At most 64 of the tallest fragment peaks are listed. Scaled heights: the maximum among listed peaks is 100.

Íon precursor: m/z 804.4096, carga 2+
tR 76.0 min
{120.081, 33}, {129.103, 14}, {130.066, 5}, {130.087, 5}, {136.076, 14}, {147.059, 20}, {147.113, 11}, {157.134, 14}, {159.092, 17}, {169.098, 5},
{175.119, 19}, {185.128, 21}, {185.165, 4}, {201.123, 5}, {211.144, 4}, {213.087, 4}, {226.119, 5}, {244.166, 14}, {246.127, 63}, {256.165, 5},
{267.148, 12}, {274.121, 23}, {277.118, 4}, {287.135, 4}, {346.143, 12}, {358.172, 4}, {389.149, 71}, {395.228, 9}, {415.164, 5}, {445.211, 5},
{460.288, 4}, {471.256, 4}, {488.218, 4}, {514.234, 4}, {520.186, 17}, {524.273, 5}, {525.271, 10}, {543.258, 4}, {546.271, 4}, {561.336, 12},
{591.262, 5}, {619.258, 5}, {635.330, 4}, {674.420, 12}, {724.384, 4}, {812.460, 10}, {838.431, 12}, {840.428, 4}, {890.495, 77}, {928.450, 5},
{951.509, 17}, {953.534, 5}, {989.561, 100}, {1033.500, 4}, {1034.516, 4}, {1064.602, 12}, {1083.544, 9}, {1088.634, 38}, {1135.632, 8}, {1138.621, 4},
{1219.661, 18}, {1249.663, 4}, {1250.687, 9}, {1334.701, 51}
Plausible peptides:
  C[+71.0371]VDMVVSELTATIR, probability 99%
Modified residues: propionamide on C1
Elemental formula: C67H118N18O23S2
Monoisotopic mass: 1606.8059 Da
Precursor error: -0.8 ppm
Bond coverage: 9 of 13
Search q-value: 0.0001
Source protein: Isoform 2 of Dynamin-1 (DNM1, Q05193-2)
Protein positions: 427-440
Protein's organism: Homo sapiens
Residues the ladder does not order: C1-V2, S7-E8, A11-I13
Explained peaks: 175.119 y1 +R, 460.288 y4 +ATI, 561.336 y5 +T, 674.420 y6 +L, 890.495 y8 +SE, 989.561 y9 +V, 1088.634 y10 +V, 1334.701 y12 +DM, 274.121 b2 +C[+71.0371]V, 389.149 b3 +D, 520.186 b4 +M, 619.258 b5 +V, 147.059 a1, 246.127 a2, 591.262 a5, 346.143 internal-VDM, 445.211 internal-VDMV

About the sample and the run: Sample source (organism): Homo sapiens. Pathological Tau was isolated from post-mortem brain tissue of people with different tauopathies to find disease-specific molecular features. This subset compares progressive supranuclear palsy, corticobasal degeneration and Pick's disease in one brain region (Brodmann area 39). Recorded for this sample: material: brain tissue, Brodmann area 39; extract: sarkosyl-insoluble fraction; clinical group: progressive supranuclear palsy. Proteins were subjected to digestion with trypsin. Measured on Q Exactive HF (HCD).